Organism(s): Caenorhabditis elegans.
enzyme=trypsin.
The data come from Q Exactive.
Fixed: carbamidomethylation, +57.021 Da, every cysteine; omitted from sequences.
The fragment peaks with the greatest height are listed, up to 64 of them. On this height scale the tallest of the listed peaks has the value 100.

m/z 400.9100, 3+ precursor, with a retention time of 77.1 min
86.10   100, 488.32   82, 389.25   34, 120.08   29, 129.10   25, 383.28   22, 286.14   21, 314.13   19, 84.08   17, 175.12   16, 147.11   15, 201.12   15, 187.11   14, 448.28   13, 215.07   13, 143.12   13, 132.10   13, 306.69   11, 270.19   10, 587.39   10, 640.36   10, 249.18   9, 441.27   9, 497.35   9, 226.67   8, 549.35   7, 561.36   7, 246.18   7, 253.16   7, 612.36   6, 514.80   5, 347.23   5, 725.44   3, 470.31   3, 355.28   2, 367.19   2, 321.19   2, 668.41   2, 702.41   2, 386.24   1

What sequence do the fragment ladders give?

Precursor neutral mass is 1199.708 Da (m/z 400.9100, charge state 3+).

y fragments, read from the C-terminus, starting with one water and one proton (19.018):
y1 147.11: +128.09 = K
y2 246.18: +99.07 = V
y3 347.23: +101.05 = T
y4 448.28: +101.05 = T
y5 561.36: +113.08 = L/I
From the final y ion to the whole peptide (MH+): 639.36 = a gap of unknown composition

With a proton (1.007) as the starting point, the b ladder from the N-terminus reads:
b2 270.19: +269.18 = a gap consistent with L/I + R
b3 383.28: +113.09 = L/I
b5 640.36: +257.08 = a gap consistent with C(+57.02) + P

Sequence with mass gaps: (269.18 Da)L(257.08 Da)LTTVK. Mass does not tell L from I, so L stands for either.

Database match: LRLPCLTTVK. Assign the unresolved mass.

269.18 Da is LR, whose residues add up to 269.185.
257.08 Da is PC(+57.02), whose residues add up to 257.083.
Calculated mass 1199.706 Da; observed 1199.708 Da.

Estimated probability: 99%
Explained peaks: 84.08 [immonium K-17] | 86.10 [immonium L/I] | 129.10 [y1-18] | 147.11 [y1] | 246.18 [y2] | 253.16 [b2-17] | 270.19 [b2] | 347.23 [y3] | 355.28 [a3] | 383.28 [b3] | 448.28 [y4] | 561.36 [y5] | 612.36 [a5] | 640.36 [b5]